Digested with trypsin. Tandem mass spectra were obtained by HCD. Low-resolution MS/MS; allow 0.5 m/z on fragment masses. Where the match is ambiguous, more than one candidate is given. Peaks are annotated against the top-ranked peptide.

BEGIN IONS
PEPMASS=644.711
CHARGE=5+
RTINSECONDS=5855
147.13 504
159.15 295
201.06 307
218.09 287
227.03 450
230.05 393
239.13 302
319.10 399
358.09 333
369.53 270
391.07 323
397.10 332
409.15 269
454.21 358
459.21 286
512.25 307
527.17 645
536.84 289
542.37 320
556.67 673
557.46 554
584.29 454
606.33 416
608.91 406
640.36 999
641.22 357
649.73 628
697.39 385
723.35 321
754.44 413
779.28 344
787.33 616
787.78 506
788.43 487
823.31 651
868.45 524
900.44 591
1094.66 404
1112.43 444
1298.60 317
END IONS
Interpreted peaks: no ion series assigned
Putative peptide: unknown
Precursor neutral mass: 3218.519 Da